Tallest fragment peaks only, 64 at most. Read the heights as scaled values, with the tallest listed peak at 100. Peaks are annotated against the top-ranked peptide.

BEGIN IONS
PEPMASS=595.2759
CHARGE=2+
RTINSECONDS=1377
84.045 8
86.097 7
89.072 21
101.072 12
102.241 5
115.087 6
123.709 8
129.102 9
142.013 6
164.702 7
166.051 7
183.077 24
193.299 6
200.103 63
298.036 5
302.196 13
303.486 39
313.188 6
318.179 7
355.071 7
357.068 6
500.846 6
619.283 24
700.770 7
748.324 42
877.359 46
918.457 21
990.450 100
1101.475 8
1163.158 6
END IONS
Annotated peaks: 990.45 (y8); 200.10 (b2); 877.36 (y7); 748.32 (y6); 619.28 (y5); 183.08 (b2-NH3); 101.07 (imm Q); 1101.48 (y9-NH3); 84.05 (imm E-H2O); 86.10 (imm L/I); 313.19 (b3)
Possible identities:
1. AQLEESNNER - 0.90
PTMs: none
Mass error: +0.1 ppm
Intensity explained: 64%
Backbone bonds with an ion: 4 of 9
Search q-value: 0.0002
Source protein: LD23155p (Rbpn-5, Q9W2M0)
Taxon: Drosophila melanogaster
Residues whose order the peaks leave open: A1-Q2, S6-R10

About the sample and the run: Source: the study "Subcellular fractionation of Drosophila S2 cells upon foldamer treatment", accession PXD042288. The sample material stems from Drosophila melanogaster. Experimental condition: material: cultured cells; medium: Schneider's Drosophila medium; time: 48 h. Digestion protease: trypsin. Precursors were fragmented using HCD; instrument: Q Exactive HF.